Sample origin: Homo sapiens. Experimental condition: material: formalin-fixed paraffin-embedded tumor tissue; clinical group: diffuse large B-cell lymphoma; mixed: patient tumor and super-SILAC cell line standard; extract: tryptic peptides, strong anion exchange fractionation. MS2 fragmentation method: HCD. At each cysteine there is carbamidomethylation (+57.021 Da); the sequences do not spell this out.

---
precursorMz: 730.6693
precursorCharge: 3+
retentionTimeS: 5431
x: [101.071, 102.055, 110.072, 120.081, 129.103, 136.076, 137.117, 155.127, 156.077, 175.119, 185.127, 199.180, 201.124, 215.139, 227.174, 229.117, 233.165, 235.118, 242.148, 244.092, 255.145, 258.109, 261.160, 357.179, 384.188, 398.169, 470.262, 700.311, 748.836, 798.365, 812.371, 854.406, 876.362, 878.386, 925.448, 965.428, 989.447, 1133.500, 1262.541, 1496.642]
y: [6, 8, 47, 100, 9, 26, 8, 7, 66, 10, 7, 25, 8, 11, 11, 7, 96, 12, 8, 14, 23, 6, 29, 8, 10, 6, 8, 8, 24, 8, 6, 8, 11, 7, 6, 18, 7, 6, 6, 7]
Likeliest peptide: LFSSSTAPHETSFGEEVEVH
Match probability: 99%
Mods: none; Chemical formula: C96H140N24O35; Monoisotopic mass: 2188.9913 Da; Explained intensity: 70%; Backbone bonds with an ion: 10 of 19; Protein match: DNA damage-binding protein 1 (DDB1, Q16531); Species: Homo sapiens; Neutral mass: 2188.986 Da; Residues the ladder does not order: L1-F2, S5-A7, T11-F13, G14-V17
Annotation: imm. F = 120.081, a2 = 233.165, y1 = 156.077, imm. H = 110.072, b2 = 261.160, y13++ = 748.836, y2 = 255.145, y18++ = 965.428, internal-PH = 235.118, y3 = 384.188, y7 = 798.365, internal-EV-CO = 201.124, y12++ = 700.311, internal-STAP = 357.179, imm. E = 102.055, internal-EV = 229.117, y16++ = 878.386, y10 = 1133.500, y11 = 1262.541